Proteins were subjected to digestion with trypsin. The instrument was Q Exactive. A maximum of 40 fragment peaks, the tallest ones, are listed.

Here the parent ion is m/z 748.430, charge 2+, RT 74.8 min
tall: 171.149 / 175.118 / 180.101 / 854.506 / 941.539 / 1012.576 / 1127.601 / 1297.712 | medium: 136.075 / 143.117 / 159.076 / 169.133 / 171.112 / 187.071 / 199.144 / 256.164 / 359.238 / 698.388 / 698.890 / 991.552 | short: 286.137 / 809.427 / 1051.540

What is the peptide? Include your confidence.
VVGLDASPAVLDIAR (confidence 99%)

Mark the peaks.
854.506: y8+ | 1127.601: y11+ | 941.539: y9+ | 1297.712: y13+ | 175.118: y1+ | 171.149: a2+ | 1012.576: y10+ | 256.164: b3+ | 159.076: internal-AS | 199.144: b2+ | 698.890: y14++ | 187.071: internal-DA | 359.238: y3+ | 143.117: internal-GL-CO | 171.112: internal-GL | 286.137: internal-GLD

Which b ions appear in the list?
b2 and b3.

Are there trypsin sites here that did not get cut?
No, none.

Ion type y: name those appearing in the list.
y1, y3, y8, y9, y10, y11, y13 and y14.

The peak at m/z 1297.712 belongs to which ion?
m/z: 1297.712 | Ion: y13+ | Description: the last 13 residues (GLDASPAVLDIAR), charge 1+